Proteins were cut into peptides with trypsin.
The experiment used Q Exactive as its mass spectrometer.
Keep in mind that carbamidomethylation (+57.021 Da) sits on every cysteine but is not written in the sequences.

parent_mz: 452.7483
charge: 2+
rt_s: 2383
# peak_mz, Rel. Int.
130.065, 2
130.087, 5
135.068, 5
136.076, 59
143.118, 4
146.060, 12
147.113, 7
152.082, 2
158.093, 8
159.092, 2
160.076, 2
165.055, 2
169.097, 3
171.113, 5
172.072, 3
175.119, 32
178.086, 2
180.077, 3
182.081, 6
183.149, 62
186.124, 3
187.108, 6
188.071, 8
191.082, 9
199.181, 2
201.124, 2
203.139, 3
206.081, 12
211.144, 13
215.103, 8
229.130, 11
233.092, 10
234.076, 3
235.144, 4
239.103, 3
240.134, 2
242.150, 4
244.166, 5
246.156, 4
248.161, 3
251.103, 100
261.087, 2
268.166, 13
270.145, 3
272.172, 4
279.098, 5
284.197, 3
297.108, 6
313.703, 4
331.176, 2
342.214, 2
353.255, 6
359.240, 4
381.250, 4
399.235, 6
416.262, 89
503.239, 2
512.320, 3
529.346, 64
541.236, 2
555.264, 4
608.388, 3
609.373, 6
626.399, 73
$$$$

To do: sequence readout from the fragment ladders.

Precursor (2+) at m/z 452.7483: neutral mass 903.482 Da.

Series: y; read from: C-terminus; start: water plus a proton (19.018):
y1 175.119: +156.101 = R
y2 246.156: +71.037 = A
y3 359.240: +113.084 = L/I
y4 416.262: +57.022 = G
y5 529.346: +113.084 = L/I
y6 626.399: +97.053 = P
From the final y ion to the full peptide (MH+): 278.09 = a gap that fits D + Y, or F + M, or M + M(+15.99) (order open)

Together the steps give <gap 278.09>PLGLAR, with each open stretch written as its mass. L is written for L/I.

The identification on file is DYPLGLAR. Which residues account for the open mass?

Gap 278.09 -> DY (278.090)
Whole peptide: calculated 903.481 Da, measured 903.482.

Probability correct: 0.99
Peaks accounted for: 175.12 y1 | 246.16 y2 | 359.24 y3 | 416.26 y4 | 529.35 y5 | 626.40 y6 | 313.70 y6(2+) | 279.10 b2 | 158.09 y1-NH3 | 229.13 y2-NH3 | 342.21 y3-NH3 | 399.24 y4-NH3 | 512.32 y5-NH3 | 609.37 y6-NH3 | 261.09 b2-H2O | 251.10 a2 | 143.12 internal LG-CO | 171.11 internal LG | 183.15 internal PL-CO | 211.14 internal PL | 242.15 internal GLA | 268.17 internal PLG | 284.20 internal LGL | 381.25 internal PLGL | 136.08 immonium Y